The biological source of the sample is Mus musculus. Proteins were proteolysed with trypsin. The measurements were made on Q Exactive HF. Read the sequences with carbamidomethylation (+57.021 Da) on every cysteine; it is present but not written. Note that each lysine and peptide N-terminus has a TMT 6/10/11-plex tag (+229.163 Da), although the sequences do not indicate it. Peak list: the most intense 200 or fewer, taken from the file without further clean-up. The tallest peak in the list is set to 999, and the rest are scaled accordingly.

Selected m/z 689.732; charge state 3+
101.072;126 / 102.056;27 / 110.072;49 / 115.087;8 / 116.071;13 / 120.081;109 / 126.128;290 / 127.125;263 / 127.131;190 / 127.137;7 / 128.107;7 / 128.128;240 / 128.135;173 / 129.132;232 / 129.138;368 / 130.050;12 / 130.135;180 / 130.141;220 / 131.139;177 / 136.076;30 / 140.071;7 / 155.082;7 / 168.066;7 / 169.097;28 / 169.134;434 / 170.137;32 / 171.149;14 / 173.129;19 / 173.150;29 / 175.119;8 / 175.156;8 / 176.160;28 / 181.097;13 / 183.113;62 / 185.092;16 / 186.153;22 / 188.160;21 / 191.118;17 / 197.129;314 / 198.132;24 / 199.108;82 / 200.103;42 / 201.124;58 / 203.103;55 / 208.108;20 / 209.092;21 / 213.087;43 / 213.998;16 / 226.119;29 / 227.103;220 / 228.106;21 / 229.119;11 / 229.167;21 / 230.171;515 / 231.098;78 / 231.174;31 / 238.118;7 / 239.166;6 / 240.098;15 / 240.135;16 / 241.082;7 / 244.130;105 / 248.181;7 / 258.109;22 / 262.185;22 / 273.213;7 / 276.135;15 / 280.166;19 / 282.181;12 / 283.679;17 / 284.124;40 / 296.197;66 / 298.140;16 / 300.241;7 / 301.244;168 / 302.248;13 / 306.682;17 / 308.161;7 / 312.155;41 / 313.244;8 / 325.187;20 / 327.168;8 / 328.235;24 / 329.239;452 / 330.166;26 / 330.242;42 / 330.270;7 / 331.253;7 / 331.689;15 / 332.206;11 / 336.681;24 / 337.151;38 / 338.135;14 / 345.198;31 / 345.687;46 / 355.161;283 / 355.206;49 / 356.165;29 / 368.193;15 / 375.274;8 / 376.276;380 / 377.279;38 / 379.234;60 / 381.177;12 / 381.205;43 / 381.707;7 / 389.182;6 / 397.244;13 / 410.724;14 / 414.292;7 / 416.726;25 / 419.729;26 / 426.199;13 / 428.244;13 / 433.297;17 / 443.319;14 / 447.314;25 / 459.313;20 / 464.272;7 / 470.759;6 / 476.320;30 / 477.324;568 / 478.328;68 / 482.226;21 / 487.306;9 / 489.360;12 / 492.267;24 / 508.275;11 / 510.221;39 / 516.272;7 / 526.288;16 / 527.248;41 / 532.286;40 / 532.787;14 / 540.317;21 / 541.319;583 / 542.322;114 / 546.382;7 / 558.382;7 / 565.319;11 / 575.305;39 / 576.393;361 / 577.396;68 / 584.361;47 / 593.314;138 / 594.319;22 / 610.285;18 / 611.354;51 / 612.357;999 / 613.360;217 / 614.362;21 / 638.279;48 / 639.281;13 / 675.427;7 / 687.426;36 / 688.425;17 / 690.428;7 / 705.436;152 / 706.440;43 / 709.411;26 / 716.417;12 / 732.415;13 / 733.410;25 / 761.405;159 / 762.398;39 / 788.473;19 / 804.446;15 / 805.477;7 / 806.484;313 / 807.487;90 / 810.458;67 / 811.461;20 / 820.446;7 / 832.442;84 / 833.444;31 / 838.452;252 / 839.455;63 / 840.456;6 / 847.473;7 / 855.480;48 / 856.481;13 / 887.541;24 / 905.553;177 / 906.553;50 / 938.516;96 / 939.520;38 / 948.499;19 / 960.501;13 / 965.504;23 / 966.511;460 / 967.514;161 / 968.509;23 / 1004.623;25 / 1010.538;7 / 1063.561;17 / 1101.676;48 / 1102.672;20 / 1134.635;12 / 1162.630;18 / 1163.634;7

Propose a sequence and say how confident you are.
VPDAPEQPVVTEVTK 99%

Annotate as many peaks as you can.
Q immonium (101.072), E immonium (102.056), tag reporter (126.128), tag reporter (127.125), tag reporter (127.131), tag reporter (127.137), tag reporter (128.128), tag reporter (128.135), tag reporter (129.132), tag reporter (129.138), tag reporter (130.135), tag reporter (130.141), tag reporter (131.139), internal-AP (169.097), internal-PV-28 (169.134), internal-PV-28 iso1 (170.137), internal-VT-28 (173.129), internal-VT-18 (183.113), internal-PD-28 (185.092), internal-PV (197.129), internal-PV iso1 (198.132), internal-PE-28 (199.108), internal-VT (201.124), internal-TE-28 (203.103), internal-PE-18 (209.092), internal-PD (213.087), internal-QP (226.119), internal-PE (227.103), internal-PE iso1 (228.106), internal-EV (229.119), tag ion (230.171), internal-TE (231.098), tag ion iso1 (231.174), y2(2+) (239.166), internal-EQ-18 (240.098), internal-EQ (258.109), internal-PDA (284.124), internal-PVV (296.197), internal-APE (298.140), a1 (301.244), a1 iso1 (302.248), internal-VTE-18 (312.155), internal-QPV (325.187), b1 (329.239), internal-VTE (330.166), b1 iso1 (330.242), internal-PEQ-18 (337.151), internal-PEQ (355.161), internal-PEQ iso1 (356.165), y1 (376.276), y1 iso1 (377.279), internal-PDAP (381.177), internal-PVVT (397.244), internal-APEQ (426.199), y2-18 (459.313), y2 (477.324), y2 iso1 (478.328), internal-PDAPE (510.221), internal-PVVTE (526.288), b3 (541.319), b3 iso1 (542.322), y3-18 (558.382), y3 (576.393), y3 iso1 (577.396), a4 (584.361), b4 (612.357), b4 iso1 (613.360), b4 iso2 (614.362), internal-PDAPEQ (638.279), internal-PDAPEQ iso1 (639.281), y4-18 (687.426), y4-18 iso1 (688.425), y4 (705.436), y4 iso1 (706.440), b5 (709.411), y5-18 (788.473), y5 (806.484), y5 iso1 (807.487), a6 (810.458), a6 iso1 (811.461), b6-18 (820.446), b6 (838.452), b6 iso1 (839.455), b6 iso2 (840.456), y6-18 (887.541), y6 (905.553), y6 iso1 (906.553), a7 (938.516), a7 iso1 (939.520), b7-18 (948.499), b7 (966.511), b7 iso1 (967.514), b7 iso2 (968.509), y7 (1004.623), b8 (1063.561), y8 (1101.676), y8 iso1 (1102.672), a9 (1134.635), b9 (1162.630), b9 iso1 (1163.634)
Probable co-eluting peptide: SLTTSQYLMHEVAK (3+, m/z 689.39): y2 (447.314), y3 (546.382), y4 (675.427), b6 (847.473), b7 (1010.538)